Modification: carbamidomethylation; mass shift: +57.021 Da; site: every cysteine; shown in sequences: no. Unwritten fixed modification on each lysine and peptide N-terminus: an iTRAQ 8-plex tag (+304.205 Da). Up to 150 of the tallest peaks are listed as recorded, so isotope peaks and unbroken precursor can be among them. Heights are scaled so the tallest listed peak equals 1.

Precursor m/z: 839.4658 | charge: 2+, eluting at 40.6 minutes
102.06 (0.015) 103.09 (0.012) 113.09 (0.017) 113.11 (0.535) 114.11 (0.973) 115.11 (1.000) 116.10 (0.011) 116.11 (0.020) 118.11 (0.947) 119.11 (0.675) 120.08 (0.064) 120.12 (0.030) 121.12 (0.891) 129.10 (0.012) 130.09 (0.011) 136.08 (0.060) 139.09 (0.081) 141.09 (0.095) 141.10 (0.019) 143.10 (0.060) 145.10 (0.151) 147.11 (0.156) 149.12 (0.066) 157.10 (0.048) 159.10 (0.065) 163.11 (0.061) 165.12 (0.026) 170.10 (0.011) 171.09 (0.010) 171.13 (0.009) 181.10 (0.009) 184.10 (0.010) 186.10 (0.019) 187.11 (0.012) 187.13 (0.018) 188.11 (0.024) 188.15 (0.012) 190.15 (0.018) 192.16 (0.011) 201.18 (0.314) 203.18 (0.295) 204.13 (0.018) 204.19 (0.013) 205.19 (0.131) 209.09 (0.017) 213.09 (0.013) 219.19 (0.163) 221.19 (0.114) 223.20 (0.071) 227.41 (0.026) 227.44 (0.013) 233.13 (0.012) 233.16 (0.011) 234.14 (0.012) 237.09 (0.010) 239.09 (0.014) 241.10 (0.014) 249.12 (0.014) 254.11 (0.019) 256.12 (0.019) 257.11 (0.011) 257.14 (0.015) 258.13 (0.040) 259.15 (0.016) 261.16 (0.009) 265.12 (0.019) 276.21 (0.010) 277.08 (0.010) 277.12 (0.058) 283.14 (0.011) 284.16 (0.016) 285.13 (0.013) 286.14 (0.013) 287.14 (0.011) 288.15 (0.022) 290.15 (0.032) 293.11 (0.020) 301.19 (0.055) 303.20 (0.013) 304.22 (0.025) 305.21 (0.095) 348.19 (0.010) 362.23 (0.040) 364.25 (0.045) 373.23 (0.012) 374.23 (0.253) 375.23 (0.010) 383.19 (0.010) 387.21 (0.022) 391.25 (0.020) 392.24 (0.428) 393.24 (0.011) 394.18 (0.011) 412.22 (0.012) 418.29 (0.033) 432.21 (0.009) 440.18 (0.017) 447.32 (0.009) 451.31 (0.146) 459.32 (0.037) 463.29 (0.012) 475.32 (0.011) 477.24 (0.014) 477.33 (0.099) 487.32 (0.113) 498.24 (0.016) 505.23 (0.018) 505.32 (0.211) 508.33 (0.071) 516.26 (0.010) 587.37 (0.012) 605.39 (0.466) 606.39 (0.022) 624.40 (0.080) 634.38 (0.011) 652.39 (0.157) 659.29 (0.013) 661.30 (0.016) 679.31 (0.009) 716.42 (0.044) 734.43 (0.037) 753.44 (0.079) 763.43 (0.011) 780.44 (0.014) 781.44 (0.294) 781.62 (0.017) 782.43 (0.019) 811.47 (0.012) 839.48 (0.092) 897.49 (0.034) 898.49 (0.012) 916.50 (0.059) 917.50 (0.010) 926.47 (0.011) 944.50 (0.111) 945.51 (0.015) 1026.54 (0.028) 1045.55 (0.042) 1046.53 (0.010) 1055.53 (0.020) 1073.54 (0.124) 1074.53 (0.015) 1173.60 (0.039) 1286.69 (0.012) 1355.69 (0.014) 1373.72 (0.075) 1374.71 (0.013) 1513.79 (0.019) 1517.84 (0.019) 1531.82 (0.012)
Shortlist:
* SIFEYEPGK | very high, 99%
Modifications: only the fixed ones; Chemical formula: C64[13C]14H120N16[15N]2O22; Share of listed intensity explained: 69%; Backbone bonds with an ion: 8 of 8; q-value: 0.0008; Order taken from the database: none
Fragment annotation:
| m/z | ion |
|---|---|
| 102.06 | immonium E |
| 113.11 | tag reporter |
| 114.11 | tag reporter |
| 115.11 | tag reporter |
| 116.11 | tag reporter |
| 118.11 | tag reporter |
| 119.11 | tag reporter |
| 120.12 | tag reporter |
| 121.12 | tag reporter |
| 136.08 | immonium Y |
| 233.16 | int IF-CO |
| 249.12 | int FE-CO |
| 261.16 | int IF |
| 265.12 | int EY-CO |
| 277.12 | int FE |
| 293.11 | int EY |
| 305.21 | whole tag |
| 364.25 | a1 |
| 392.24 | b1 |
| 393.24 | b1 iso1 |
| 440.18 | int FEY |
| 451.31 | y1 |
| 477.33 | a2 |
| 487.32 | b2-H2O |
| 505.32 | b2 |
| 508.33 | y2 |
| 605.39 | y3 |
| 606.39 | y3 iso1 |
| 624.40 | a3 |
| 634.38 | b3-H2O |
| 652.39 | b3 |
| 716.42 | y4-H2O |
| 734.43 | y4 |
| 753.44 | a4 |
| 763.43 | b4-H2O |
| 781.44 | b4 |
| 897.49 | y5 |
| 898.49 | y5 iso1 |
| 916.50 | a5 |
| 917.50 | a5 iso1 |
| 926.47 | b5-H2O |
| 944.50 | b5 |
| 945.51 | b5 iso1 |
| 1026.54 | y6 |
| 1045.55 | a6 |
| 1055.53 | b6-H2O |
| 1073.54 | b6 |
| 1173.60 | y7 |
| 1286.69 | y8 |

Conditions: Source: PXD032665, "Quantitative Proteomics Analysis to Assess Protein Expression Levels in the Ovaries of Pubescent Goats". Sample organism: Capra hircus. The sample: strain: Anhui white goat; material: ovary; itraq mix: prepubertal and pubertal ovaries. The peptides come from proteins digested with trypsin. Source instrument: Q Exactive HF.